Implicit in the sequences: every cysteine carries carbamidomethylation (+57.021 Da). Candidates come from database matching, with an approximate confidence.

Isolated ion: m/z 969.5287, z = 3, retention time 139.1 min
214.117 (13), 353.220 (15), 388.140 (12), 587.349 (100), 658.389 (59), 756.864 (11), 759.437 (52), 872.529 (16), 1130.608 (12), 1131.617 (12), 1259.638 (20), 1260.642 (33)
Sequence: AAAEVTGTPIPLAAIATVEEELTAPTITR
Posterior probability: 90%
Modified residues: none
Formula: C128H216N32O44
Precursor mass error: -0.2 ppm
Share of listed intensity explained: 84%
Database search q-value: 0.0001
Peak labels:
* 587.349 = y5
* 658.389 = y6
* 759.437 = y7
* 1259.638 = y11
* 872.529 = y8
* 353.220 = internal PLAA
* 214.117 = b3
* 1131.617 = y10 isotope
* 1130.608 = y10

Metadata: Sample: Microbacterium sp. Sample details: strain: HG3. The digest was prepared with trypsin. The mass spectrometer used for acquisition was Q Exactive HF.